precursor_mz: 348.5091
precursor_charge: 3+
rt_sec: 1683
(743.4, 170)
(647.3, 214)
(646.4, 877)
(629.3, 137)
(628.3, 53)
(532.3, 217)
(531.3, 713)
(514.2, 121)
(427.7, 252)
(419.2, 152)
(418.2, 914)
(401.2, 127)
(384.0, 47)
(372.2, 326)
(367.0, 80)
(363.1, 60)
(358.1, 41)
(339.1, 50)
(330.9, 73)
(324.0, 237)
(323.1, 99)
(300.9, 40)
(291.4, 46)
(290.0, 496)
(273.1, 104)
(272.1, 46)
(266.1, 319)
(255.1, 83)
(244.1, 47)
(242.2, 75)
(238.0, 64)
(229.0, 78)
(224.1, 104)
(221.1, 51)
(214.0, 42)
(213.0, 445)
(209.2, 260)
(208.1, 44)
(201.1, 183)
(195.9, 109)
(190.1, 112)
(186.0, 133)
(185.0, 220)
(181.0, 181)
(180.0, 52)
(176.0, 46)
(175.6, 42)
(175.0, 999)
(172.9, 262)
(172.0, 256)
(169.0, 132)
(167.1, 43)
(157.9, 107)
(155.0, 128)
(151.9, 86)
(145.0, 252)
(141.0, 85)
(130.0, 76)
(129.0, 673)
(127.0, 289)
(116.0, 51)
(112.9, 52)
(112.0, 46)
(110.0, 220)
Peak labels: 175.0 [y1 +R] | 290.0 [y2 +D] | 418.2 [y3 +K] | 531.3 [y4 +L] | 266.1 [y4++] | 646.4 [y5 +D] | 743.4 [y6 +P] | 372.2 [y6++] | 172.9 [b2 +DG] | 300.9 [b3 +Q] | 272.1 [y2-H2O] | 401.2 [y3-NH3] | 514.2 [y4-NH3] | 628.3 [y5-H2O] | 155.0 [b2-H2O] | 145.0 [a2] | 273.1 [a3 or y2-NH3] | 419.2 [y3 iso1] | 532.3 [y4 iso1] | 647.3 [y5 iso1]
Best hit: DGQPDLKDR
Reliability: firm
Mods: none
Calculated monoisotopic mass: 1042.5043 Da
Error: +1.1 ppm
Explained intensity: 54%
Bonds covered: 7 of 8
Observed mass: 1042.505 Da
Order taken from the database: D1-G2

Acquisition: Sampled organism(s): Arabidopsis thaliana. The digest was prepared with trypsin. Spectra were acquired by HCD fragmentation; the instrument was Orbitrap Fusion. Fragment m/z values are accurate only to about 0.5.